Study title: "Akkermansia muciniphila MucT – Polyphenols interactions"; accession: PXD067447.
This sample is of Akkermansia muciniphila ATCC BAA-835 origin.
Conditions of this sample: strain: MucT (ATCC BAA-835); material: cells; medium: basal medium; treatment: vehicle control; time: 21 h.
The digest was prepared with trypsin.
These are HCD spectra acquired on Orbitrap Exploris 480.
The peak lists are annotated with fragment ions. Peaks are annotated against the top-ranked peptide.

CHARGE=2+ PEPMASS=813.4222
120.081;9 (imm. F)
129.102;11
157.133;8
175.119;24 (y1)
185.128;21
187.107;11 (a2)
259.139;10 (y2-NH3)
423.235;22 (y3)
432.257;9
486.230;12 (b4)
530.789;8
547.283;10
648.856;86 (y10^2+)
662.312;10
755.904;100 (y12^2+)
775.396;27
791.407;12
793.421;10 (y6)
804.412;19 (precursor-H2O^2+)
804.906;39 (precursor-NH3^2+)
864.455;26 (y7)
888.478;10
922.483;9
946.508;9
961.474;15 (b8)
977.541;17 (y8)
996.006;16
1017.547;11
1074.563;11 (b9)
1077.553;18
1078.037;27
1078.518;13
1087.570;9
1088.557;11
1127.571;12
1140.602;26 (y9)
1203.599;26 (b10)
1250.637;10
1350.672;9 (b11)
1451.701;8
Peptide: DVDRYLAQIEFTR 0.99
Formula: C72H112N20O23
Explained intensity: 63%
Bonds covered: 11 of 12
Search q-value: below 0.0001
Taxon: Akkermansia muciniphila
Neutral mass: 1624.830 Da
Probable second peptide in the scan: LAVYFSNRHVYAQIIDDTVGR/3 at m/z 813.09, with b2 185.13 | y4 432.26 | y5 547.28 | y6 662.31 | y7 775.40 | y8 888.48 | y10 1087.57 | b9 1088.56 | y11 1250.64